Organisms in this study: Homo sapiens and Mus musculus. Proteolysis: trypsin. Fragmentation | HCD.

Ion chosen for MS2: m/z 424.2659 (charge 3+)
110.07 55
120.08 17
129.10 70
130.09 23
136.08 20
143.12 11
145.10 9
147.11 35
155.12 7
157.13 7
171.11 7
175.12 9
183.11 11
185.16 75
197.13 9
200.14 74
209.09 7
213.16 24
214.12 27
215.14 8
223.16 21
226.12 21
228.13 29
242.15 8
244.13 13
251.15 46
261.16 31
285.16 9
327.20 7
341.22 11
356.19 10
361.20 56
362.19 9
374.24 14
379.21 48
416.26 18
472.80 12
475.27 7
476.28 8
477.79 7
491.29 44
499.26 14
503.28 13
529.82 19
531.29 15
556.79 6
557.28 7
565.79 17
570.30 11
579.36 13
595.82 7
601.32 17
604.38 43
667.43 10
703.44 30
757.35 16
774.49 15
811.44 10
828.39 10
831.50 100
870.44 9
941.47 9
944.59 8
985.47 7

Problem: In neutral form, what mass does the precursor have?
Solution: Mass (neutral) 1269.776 Da, computed as (m/z − 1.00728) × 3.

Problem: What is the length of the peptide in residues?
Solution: 12 residues long.

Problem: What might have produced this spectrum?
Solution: IVNIGAVLSTRK
Conf.: 0.99

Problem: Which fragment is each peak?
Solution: y(1) 147.11 | y(4) 491.29 | y(5) 604.38 | y(6) 703.44 | y(7) 774.49 | y(8) 831.50 | y(8)²⁺ 416.26 | y(9) 944.59 | y(9)²⁺ 472.80 | y(10)²⁺ 529.82 | y(11)²⁺ 579.36 | b(2) 213.16 | b(3) 327.20 | y(1)-H2O 129.10 | y(1)-NH3 130.09 | a(2) 185.16 | GAV internal 228.13 | IGA internal 242.15 | NIG internal 285.16 | IGAV internal 341.22 | NIGA internal 356.19

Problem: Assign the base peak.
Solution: That's y(8) at m/z 831.50, in other words the last 8 residues (GAVLSTRK), charge 1+.

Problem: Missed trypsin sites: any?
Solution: Missed after R11; count 1.

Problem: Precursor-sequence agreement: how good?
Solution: Theoretical m/z 424.2662; mass error -0.8 ppm.